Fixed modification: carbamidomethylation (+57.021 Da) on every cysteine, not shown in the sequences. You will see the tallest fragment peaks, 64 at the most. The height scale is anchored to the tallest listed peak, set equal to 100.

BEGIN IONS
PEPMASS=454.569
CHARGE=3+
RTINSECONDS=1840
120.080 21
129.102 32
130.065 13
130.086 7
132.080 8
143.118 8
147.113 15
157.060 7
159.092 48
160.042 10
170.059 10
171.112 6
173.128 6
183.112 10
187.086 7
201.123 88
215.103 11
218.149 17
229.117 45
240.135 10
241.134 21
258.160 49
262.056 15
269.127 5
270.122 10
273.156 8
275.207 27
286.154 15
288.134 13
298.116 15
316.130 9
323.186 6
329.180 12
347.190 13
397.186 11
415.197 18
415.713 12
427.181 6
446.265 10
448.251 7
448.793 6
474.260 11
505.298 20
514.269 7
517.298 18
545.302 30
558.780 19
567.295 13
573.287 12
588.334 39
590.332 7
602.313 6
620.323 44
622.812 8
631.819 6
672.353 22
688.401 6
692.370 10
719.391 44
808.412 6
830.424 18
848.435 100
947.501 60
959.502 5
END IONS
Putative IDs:
- VEWVEVDTEKK - 0.99
PTMs: none | Molecular formula: C61H96N14O21 | Matched intensity: 65% | Cleavages seen: 9 of 10 | Observed mass: 1360.685 Da | Order not shown by the fragments: T8-E9
Labelled peaks: [(147.113, "y1+"), (275.207, "y2+"), (505.298, "y4+"), (620.323, "y5+"), (719.391, "y6+"), (848.435, "y7+"), (947.501, "y8+"), (474.260, "y8++"), (567.295, "y9++"), (631.819, "y10++"), (229.117, "b2+"), (415.197, "b3+"), (514.269, "b4+"), (129.102, "y1-H2O+"), (130.086, "y1-NH3+"), (602.313, "y5-H2O+"), (830.424, "y7-H2O+"), (415.713, "y7-H2O++"), (558.780, "y9-NH3++"), (622.812, "y10-H2O++"), (397.186, "b3-H2O+"), (201.123, "a2+"), (215.103, "int. VD"), (258.160, "int. WV-CO"), (286.154, "int. WV"), (288.134, "int. EW-CO"), (298.116, "int. EW-H2O"), (316.130, "int. EW"), (159.092, "W immonium")]

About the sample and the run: The digest was prepared with trypsin. Data were collected with HCD fragmentation on LTQ Orbitrap Elite.